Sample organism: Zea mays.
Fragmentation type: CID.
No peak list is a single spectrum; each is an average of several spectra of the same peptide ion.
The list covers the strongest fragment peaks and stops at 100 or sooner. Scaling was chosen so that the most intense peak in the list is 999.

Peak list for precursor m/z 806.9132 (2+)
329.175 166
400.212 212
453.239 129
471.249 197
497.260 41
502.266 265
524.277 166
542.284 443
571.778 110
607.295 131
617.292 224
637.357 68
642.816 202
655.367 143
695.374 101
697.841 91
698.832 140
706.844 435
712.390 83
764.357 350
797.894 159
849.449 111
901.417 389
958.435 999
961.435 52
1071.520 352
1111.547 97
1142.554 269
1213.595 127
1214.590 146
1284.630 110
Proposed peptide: SIQAAAIGHFDGAQAR (prob. 0.99)
Modifications: none
Chemical formula: C69H109N23O22
Order taken from the database: S1-I2, G12-R16
Fragment ions: 502.266 y5, 617.292 y6, 764.357 y7, 901.417 y8, 958.435 y9, 1071.520 y10, 1142.554 y11, 571.778 y11^2, 1213.595 y12, 607.295 y12^2, 1284.630 y13, 642.816 y13^2, 706.844 y14^2, 329.175 b3, 400.212 b4, 471.249 b5, 542.284 b6, 655.367 b7, 712.390 b8, 849.449 b9, 1111.547 b11, 697.841 y14-H2O^2, 453.239 b5-H2O, 524.277 b6-H2O, 637.357 b7-H2O, 797.894 prec-H2O^2, 1214.590 y12 isotope